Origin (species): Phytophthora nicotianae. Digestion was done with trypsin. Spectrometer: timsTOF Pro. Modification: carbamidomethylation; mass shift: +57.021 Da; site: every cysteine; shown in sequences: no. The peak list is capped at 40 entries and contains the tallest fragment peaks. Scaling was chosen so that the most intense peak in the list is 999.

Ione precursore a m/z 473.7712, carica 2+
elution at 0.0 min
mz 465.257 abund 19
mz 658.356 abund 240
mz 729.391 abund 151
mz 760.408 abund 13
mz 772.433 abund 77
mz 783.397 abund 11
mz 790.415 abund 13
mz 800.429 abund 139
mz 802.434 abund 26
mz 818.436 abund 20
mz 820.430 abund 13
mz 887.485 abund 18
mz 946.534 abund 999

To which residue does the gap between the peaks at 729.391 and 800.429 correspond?
The spacing of 71.038 matches alanine (A), whose residue mass is 71.037.

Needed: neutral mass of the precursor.
The neutral mass is 945.528 Da, from (m/z − 1.00728) × 2.

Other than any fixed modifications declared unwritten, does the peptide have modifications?
No, nothing to report.

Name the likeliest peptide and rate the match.
1) RVVSTDAAK, 98%

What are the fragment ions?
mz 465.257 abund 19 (precursor-17^2)
mz 658.356 abund 240 (b6)
mz 729.391 abund 151 (b7)
mz 760.408 abund 13 (unknown)
mz 772.433 abund 77 (y8-18)
mz 783.397 abund 11 (b8-17)
mz 790.415 abund 13 (y8)
mz 800.429 abund 139 (b8)
mz 802.434 abund 26 (unknown)
mz 818.436 abund 20 (unknown)
mz 820.430 abund 13 (unknown)
mz 887.485 abund 18 (unknown)
mz 946.534 abund 999 (precursor)

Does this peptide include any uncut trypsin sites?
n = 1; after R1.

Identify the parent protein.
Ras GTP-binding protein YPT1 (AM587_10017459, W2MVW7), residues 129 to 137 (shared; other genes: 2).